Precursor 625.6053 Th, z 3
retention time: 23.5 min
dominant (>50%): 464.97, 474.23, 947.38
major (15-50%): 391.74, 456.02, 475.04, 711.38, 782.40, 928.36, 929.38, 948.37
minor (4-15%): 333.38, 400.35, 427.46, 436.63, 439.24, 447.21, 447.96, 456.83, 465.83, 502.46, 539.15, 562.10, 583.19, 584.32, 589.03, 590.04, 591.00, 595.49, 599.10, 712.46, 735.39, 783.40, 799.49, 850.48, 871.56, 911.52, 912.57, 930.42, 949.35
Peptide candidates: {"[Carbamidomethyl]-QREEQAEPDGTEDADK": "doubtful, 25%"}
Neutral mass: 1873.794 Da
Ions assigned: b_7^2 at 464.97 | y_9^2 at 474.23 | b_4-NH3 at 583.19 | b_5-NH3 at 711.38 | b_5-NH3 iso1 at 712.46 | y_7 at 735.39 | b_6-NH3 at 782.40 | b_6-NH3 iso1 at 783.40 | b_6 at 799.49 | y_8 at 850.48 | b_7-NH3 at 911.52 | b_7-NH3 iso1 at 912.57 | b_7 at 928.36 | b_7 iso1 at 929.38 | y_9 at 947.38 | y_9 iso1 at 948.37

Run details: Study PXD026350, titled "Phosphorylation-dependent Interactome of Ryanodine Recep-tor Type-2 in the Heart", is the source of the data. The sample analysed here came from Mus musculus. The sample was digested using trypsin. The peptide ions were fragmented by CID; the mass spectrometer was LTQ Orbitrap Discovery. Fragment m/z values are accurate only to about 0.5.